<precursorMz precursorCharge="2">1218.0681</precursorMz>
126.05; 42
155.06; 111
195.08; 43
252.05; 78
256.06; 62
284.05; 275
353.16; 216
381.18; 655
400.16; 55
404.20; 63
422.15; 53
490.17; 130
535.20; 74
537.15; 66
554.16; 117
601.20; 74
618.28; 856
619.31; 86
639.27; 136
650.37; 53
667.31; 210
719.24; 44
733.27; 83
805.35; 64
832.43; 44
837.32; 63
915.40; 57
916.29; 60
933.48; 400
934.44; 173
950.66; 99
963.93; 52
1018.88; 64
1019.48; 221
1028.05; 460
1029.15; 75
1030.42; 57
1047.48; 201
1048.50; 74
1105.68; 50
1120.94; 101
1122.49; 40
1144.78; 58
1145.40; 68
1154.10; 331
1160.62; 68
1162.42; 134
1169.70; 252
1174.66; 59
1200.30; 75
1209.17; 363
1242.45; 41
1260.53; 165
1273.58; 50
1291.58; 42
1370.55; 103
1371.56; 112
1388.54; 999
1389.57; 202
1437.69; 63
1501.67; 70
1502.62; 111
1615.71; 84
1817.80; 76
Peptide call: PPGEPGPSTNIPENDTVDGREEK (prob. 0.99)
Mods: none
Formula: C101H159N29O41
Error: -1.3 ppm
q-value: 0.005
Protein: Protein TFG (TFG, Q92734)
Location: 125-147
Protein's organism: Homo sapiens
Precursor neutral mass: 2434.122 Da
Fragment annotation: y5 = 618.28, y6 = 733.27, y7 = 832.43, y8 = 933.48, y9 = 1048.50, y10 = 1162.42, y11 = 1291.58, y12 = 1388.54, y13 = 1501.67, y14 = 1615.71, y19^2+ = 1028.05, y21^2+ = 1120.94, y22^2+ = 1169.70, b2 = 195.08, b3 = 252.05, b4 = 381.18, b6 = 535.20, b8 = 719.24, b10 = 934.44, b11 = 1047.48, b15 = 1502.62, b18 = 1817.80, y5-NH3 = 601.20, y8-H2O = 915.40, y10-NH3 = 1145.40, y12-NH3 = 1371.56, y22-H2O^2+ = 1160.62, b10-H2O = 916.29, a4 = 353.16, a11 or y19-H2O^2+ = 1019.48, b14-NH3 or y12-H2O = 1370.55, parent-H2O^2+ = 1209.17, y5 13C = 619.31, y12 13C = 1389.57

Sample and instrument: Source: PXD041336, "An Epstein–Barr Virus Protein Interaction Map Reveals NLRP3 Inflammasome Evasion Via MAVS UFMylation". Taxonomy: Homo sapiens. The sample: strain: P3HR-1 ZHT/RHT (Burkitt lymphoma B cell line, type II EBV); material: cells; genotype: doxycycline-inducible HA-tagged EBV ORF; treatment: lytic induction (4-hydroxytamoxifen 400 nM and sodium butyrate 500 µM) plus doxycycline 5 µg/ml bait induction; time: 24 h lytic induction, 15 h doxycycline; medium: RPMI-1640 with 10% FBS; extract: anti-HA affinity purification, HA peptide elution. Cleavage enzyme: trypsin. Run on Orbitrap Fusion Lumos, fragmented with HCD. Low-resolution MS/MS; allow 0.5 m/z on fragment masses.